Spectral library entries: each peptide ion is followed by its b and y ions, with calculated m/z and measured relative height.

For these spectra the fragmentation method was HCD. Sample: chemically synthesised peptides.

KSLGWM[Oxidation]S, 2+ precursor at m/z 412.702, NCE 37
106.050, 10000 (y1)
216.134, 2784 (b2)
253.085, 5230 (y2)
286.663, 295 (b5^2+)
329.218, 2809 (b3)
386.240, 4885 (b4)
572.319, 7901 (b5)

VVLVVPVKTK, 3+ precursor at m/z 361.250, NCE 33
147.113, 1921 (y1)
199.144, 2959 (b2)
248.160, 1616 (y2)
286.692, 2703 (y5^2+)
312.228, 2170 (b3)
336.226, 300 (y6^2+)
376.255, 3567 (y3)
385.760, 45 (y7^2+)
411.297, 247 (b4)
442.302, 61 (y8^2+)
475.324, 1420 (y4)
572.377, 10000 (y5)
671.445, 3347 (y6)
770.513, 1003 (y7)
883.598, 97 (y8)

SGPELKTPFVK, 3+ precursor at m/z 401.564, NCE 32
145.061, 5444 (b2)
147.113, 8174 (y1)
197.128, 417 (y3^2+)
242.114, 400 (b3)
245.655, 3889 (y4^2+)
246.181, 4814 (y2)
296.179, 264 (y5^2+)
360.226, 248 (y6^2+)
371.156, 772 (b4)
393.250, 2820 (y3)
405.721, 106 (b8^2+)
416.768, 550 (y7^2+)
481.289, 455 (y8^2+)
484.240, 534 (b5)
490.302, 10000 (y4)
529.816, 2981 (y9^2+)
558.327, 2039 (y10^2+)
591.350, 3794 (y5)
612.335, 69 (b6)
713.383, 460 (b7)
719.445, 2451 (y6)
810.436, 160 (b8)
832.529, 2510 (y7)
957.504, 76 (b9)
961.572, 1251 (y8)

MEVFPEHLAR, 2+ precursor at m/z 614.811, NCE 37
175.119, 1003 (y1)
246.156, 438 (y2)
261.090, 10000 (b2)
313.174, 82 (y5^2+)
359.240, 568 (y3)
360.159, 2186 (b3)
361.701, 2349 (y6^2+)
435.235, 633 (y7^2+)
496.299, 2477 (y4)
507.227, 51 (b4)
549.291, 87 (y9^2+)
625.342, 988 (y5)
722.394, 9219 (y6)
869.463, 3284 (y7)
968.531, 2252 (y8)
1097.574, 672 (y9)

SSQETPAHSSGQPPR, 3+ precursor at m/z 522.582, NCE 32
175.071, 3049 (b2)
175.119, 448 (y1)
185.116, 283 (y3^2+)
272.172, 316 (y2)
303.130, 360 (b3)
369.224, 4463 (y3)
419.688, 89 (b8^2+)
432.173, 397 (b4)
433.217, 4429 (y8^2+)
468.736, 1003 (y9^2+)
497.283, 364 (y4)
517.262, 10000 (y10^2+)
533.220, 101 (b5)
554.305, 1132 (y5)
567.786, 6206 (y11^2+)
632.307, 3699 (y12^2+)
641.337, 2666 (y6)
696.337, 1713 (y13^2+)
728.369, 5820 (y7)
739.853, 552 (y14^2+)
865.427, 1639 (y8)
936.465, 665 (y9)
1033.517, 1631 (y10)
1134.565, 181 (y11)

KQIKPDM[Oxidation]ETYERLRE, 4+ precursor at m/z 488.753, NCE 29
148.060, 2198 (y1)
257.161, 379 (b2)
287.177, 1204 (y4^2+)
298.200, 232 (b5^2+)
304.162, 397 (y2)
355.713, 1545 (b6^2+)
370.245, 1113 (b3)
417.246, 480 (y3)
433.230, 586 (y6^2+)
483.754, 2751 (y7^2+)
485.558, 3487 (y11^3+)
498.340, 618 (b4)
528.256, 2022 (y12^3+)
544.276, 455 (b9^2+)
548.275, 2571 (y8^2+)
565.951, 3139 (y13^3+)
608.637, 6011 (y14^3+)
621.793, 4052 (y9^2+)
679.306, 1040 (y10^2+)
727.833, 10000 (y11^2+)
791.880, 1547 (y12^2+)
848.422, 437 (y13^2+)

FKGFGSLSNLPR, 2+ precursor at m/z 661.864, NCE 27
175.119, 112 (y1)
272.172, 800 (y2)
276.171, 3374 (b2)
333.192, 517 (b3)
385.256, 243 (y3)
480.261, 552 (b4)
499.299, 180 (y4)
537.282, 215 (b5)
586.331, 912 (y5)
588.330, 3210 (y11^2+)
624.314, 108 (b6)
699.415, 605 (y6)
737.398, 273 (b7)
786.447, 760 (y7)
824.430, 77 (b8)
843.468, 3337 (y8)
938.473, 108 (b9)
990.537, 1458 (y9)
1047.558, 10000 (y10)
1051.557, 387 (b10)